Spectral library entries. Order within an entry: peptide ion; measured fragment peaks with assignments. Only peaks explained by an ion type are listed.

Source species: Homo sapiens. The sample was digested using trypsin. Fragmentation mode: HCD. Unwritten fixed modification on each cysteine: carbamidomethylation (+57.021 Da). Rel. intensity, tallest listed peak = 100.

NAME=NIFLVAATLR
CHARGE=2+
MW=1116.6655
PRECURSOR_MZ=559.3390
890.544 100 (y8)
200.139 73 (a2)
630.392 43 (y6)
228.134 35 (b2)
743.475 28 (y7)
531.325 28 (y5)
375.202 28 (b3)
488.287 9 (b4)
120.081 9 (immonium F)
460.288 5 (y4)
261.158 3 (int(IF))
389.251 2 (y3)
Posterior probability: 99%

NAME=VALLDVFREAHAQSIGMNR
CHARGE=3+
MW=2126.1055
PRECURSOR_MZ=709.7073
86.097 100 (immonium L/I)
72.081 55 (immonium V)
110.071 28 (immonium H)
120.080 25 (immonium F)
171.112 21 (b2)
143.117 13 (a2)
284.195 11 (b3)
201.123 10 (int(SI))
84.045 9 (immonium E-H2O)
199.180 9 (int(LL-CO))
101.071 8 (immonium Q)
677.343 7 (y6)
102.055 7 (immonium E)
175.118 7 (y1)
653.005 7 (y17^3)
173.128 7 (int(SI-CO))
185.127 6 (int(AL))
104.053 6 (immonium M)
865.921 6 (y15^2)
227.175 5 (int(LL))
87.055 5 (immonium N)
676.684 5 (y18^3)
157.133 5 (int(AL-CO))
477.223 5 (y4)
922.462 4 (y16^2)
808.907 3 (y14^2+i)
805.402 3 (y7)
507.247 3 (y9^2)
808.408 3 (y14^2)
626.344 3 (b11^2)
Posterior probability: 99%